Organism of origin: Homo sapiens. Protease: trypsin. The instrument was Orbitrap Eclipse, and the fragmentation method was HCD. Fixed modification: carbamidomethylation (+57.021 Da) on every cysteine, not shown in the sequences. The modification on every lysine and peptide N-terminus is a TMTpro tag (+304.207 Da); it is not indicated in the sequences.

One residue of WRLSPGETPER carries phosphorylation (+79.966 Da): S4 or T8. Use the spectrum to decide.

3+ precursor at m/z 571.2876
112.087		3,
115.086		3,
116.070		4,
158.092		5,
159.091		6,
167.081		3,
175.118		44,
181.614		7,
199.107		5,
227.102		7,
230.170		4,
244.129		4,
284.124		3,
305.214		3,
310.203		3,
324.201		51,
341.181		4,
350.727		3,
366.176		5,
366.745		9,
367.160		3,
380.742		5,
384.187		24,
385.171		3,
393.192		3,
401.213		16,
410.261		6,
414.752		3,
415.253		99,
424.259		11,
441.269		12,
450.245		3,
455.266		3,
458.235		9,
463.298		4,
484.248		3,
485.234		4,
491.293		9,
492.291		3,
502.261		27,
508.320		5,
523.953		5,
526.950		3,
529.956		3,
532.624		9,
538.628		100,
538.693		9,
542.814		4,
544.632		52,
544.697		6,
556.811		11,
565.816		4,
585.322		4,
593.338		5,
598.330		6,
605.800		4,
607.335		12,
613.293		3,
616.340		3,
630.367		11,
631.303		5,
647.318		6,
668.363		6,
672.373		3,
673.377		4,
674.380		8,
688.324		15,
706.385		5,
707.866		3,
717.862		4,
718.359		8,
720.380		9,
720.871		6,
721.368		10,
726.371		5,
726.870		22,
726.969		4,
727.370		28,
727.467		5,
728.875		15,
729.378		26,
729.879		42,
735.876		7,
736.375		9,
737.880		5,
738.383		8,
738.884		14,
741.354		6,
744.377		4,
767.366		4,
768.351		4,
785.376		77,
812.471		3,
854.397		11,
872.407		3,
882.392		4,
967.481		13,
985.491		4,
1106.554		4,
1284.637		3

Evidence: y4 at 502.261, y6 at 688.324 and y7 at 785.376. Fits S4. Does not fit T8. With the modification at S4, the peptide reads WRLS[Phospho]PGETPER.

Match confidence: 99%
What each peak is: 112.09 is immonium R-NH3, 158.09 is y1-NH3, 159.09 is immonium W, 175.12 is y1, 199.11 is internal TP, 227.10 is internal PE, 284.12 is internal PGE, 305.21 is cleaved tag, 324.20 is b2^2+, 380.74 is b3^2+, 384.19 is y3-NH3, 385.17 is internal PGET, 393.19 is y7^2+, 401.21 is y3, 415.25 is b4-H3PO4^2+, 463.30 is a1, 484.25 is y4-H2O, 485.23 is y4-NH3, 491.29 is b1, 492.29 is b6-H3PO4^2+, 502.26 is y4, 538.63 is prec-H3PO4^3+, 556.81 is b7-H3PO4^2+, 605.80 is b7^2+, 607.34 is b8-H3PO4^2+, 613.29 is y5-H2O, 630.37 is b2-NH3, 631.30 is y5, 647.32 is b8-H2O^2+, 688.32 is y6, 720.38 is b10-H3PO4^2+, 767.37 is y7-H2O, 768.35 is y7-NH3, 785.38 is y7, 854.40 is y8-H3PO4, 967.48 is y9-H3PO4